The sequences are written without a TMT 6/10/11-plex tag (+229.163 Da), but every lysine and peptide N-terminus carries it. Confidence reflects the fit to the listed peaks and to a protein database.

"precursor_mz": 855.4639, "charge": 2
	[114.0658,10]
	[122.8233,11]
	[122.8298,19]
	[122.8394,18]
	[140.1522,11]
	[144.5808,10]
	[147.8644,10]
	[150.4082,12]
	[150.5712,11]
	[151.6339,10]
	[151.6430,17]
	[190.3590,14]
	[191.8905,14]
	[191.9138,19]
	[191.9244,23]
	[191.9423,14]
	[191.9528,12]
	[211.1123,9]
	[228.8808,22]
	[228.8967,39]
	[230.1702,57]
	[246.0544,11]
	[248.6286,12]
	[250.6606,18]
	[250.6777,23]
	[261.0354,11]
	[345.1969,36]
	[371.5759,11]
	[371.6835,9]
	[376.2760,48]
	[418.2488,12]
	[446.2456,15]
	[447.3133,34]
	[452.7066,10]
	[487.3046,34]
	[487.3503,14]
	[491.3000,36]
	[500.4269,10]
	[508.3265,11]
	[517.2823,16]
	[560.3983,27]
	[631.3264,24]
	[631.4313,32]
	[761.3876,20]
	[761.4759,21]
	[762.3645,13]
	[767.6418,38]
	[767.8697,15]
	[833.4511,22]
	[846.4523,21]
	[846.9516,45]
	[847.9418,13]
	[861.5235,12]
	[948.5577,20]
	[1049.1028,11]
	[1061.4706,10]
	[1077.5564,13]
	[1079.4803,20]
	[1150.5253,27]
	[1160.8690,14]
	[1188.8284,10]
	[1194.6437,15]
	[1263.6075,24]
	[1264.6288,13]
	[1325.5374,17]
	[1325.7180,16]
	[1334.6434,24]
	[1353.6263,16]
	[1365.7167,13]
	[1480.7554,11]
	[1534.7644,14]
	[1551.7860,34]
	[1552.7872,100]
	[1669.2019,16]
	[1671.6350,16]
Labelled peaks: 376.2760: y1+, 447.3133: y2+, 560.3983: y3+, 631.4313: y4+, 861.5235: y6+, 948.5577: y7+, 1365.7167: y11+, 345.1969: b1+, 446.2456: b2+, 517.2823: b3+, 631.3264: b4+, 762.3645: b5+, 1079.4803: b8+, 1150.5253: b9+, 1263.6075: b10+, 1334.6434: b11+, 1061.4706: b8-H2O+, 418.2488: a2+, 846.4523: precursor-H2O++, 846.9516: precursor-NH3++, 230.1702: cleaved tag
Hits: {"DTANMSTEALAK": "99%"}
Mass error: +3.6 ppm
Bonds covered: 10 of 11

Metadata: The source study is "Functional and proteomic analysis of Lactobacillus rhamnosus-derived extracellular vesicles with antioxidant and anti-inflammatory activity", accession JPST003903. The sample derives from Lacticaseibacillus rhamnosus. The sample: strain: BS-Pro-8 (KCTC 15876BP); material: bacterial vesicles (extracellular vesicles and cell-derived vesicles, pooled); method: TMT 6-plex, nano-LC C18, Orbitrap Exploris 480; tmt channels: extracellular vesicles and cell-derived vesicles. Enzymatic digestion was performed using trypsin. How were the ions fragmented? By HCD.